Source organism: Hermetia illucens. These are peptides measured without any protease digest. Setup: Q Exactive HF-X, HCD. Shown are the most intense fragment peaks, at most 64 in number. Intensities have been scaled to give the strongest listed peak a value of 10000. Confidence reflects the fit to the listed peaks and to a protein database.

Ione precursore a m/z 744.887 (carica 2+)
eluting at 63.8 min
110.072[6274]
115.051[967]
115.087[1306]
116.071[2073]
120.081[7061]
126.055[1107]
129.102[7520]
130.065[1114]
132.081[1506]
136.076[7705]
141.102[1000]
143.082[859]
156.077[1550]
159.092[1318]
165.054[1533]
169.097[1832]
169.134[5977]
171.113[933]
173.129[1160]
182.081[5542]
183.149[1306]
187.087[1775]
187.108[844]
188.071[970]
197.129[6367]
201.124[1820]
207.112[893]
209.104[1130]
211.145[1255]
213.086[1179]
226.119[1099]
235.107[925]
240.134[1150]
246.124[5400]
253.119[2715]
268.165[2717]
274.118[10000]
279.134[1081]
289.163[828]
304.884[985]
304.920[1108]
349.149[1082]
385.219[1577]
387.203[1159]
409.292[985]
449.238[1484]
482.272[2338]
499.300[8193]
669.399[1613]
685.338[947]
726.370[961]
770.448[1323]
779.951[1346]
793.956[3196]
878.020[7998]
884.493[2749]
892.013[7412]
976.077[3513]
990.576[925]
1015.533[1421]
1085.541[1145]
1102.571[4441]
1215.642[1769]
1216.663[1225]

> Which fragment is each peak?
y2 (289.163), y4 (499.300), y6 (669.399), y7 (770.448), y8 (884.493), y9 (1015.533), y10 (1102.571), y11 (1215.642), b2 (274.118), b3 (387.203), y1-H2O (115.051), y3-NH3 (385.219), y4-NH3 (482.272), y10-NH3 (1085.541), a2 (246.124), int GIP (268.165), immonium W (159.092)

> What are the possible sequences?
1. SWISMNTGIPIRN (very high, 99%)

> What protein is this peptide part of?
Peptidase S1 domain-containing protein (HERILL_LOCUS5552, A0A7R8UL68), residues 283 to 295.

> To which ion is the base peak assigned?
The peak at m/z 274.118 is assigned to b2, which represents the first 2 residues (SW), charge 1+.

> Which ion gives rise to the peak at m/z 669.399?
Peak at m/z 669.399, assigned y6: the last 6 residues (GIPIRN), charge 1+.

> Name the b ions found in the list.
b2 and b3.